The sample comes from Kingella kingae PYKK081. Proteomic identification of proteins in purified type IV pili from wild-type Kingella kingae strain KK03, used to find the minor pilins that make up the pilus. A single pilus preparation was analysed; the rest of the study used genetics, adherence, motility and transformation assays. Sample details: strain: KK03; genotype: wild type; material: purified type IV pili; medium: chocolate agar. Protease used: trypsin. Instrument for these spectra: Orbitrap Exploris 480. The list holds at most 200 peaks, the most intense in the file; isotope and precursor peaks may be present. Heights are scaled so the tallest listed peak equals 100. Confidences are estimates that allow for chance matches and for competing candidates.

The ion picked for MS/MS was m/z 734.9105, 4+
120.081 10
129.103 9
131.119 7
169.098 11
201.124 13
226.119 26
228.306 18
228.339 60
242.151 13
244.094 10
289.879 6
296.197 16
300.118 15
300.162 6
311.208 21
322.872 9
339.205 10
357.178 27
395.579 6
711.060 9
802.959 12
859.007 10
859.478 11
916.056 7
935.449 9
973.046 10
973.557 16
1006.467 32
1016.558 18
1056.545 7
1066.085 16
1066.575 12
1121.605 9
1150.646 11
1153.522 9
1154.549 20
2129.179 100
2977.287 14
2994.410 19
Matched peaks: 129.10: y1-H2O; 226.12: internal PAG; 242.15: b2; 300.12: internal PSD; 339.21: internal LPAG; 357.18: b3; 859.01: y15^2; 973.05: y17^2; 1016.56: y18^2; 2129.18: y19
Rank 1: IQDLPAGLPSDLLLNRPDIIAAEHNLK
Match probability: 60%
Alternative assignments: another sequence or form [40%]
Measured neutral mass: 2935.613 Da